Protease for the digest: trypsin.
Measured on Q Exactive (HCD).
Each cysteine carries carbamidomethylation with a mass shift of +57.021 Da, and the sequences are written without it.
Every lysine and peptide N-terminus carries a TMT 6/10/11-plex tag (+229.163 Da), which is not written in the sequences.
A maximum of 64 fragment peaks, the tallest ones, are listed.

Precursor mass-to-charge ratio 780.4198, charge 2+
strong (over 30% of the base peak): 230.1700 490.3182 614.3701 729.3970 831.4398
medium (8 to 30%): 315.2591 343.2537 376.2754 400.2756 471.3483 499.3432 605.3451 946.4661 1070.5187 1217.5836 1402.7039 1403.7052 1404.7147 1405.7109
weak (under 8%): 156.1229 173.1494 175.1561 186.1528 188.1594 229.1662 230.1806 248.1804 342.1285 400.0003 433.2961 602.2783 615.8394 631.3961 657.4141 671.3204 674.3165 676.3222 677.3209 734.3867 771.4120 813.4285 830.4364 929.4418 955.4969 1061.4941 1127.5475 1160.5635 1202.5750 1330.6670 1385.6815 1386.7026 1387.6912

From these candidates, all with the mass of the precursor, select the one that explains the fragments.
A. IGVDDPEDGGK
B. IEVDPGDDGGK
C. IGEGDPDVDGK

A: IGVDDPEDGGK.

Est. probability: 99%
Assignments: 376.2754 (y1), 433.2961 (y2), 490.3182 (y3), 605.3451 (y4), 734.3867 (y5), 831.4398 (y6), 946.4661 (y7), 1061.4941 (y8), 1160.5635 (y9), 1217.5836 (y10), 343.2537 (b1), 400.2756 (b2), 499.3432 (b3), 614.3701 (b4), 729.3970 (b5), 955.4969 (b7), 1070.5187 (b8), 1127.5475 (b9), 813.4285 (y6-H2O), 929.4418 (y7-NH3), 315.2591 (a1), 471.3483 (a3), 771.4120 (precursor-H2O++), 342.1285 (internal DPE), 230.1700 (intact tag)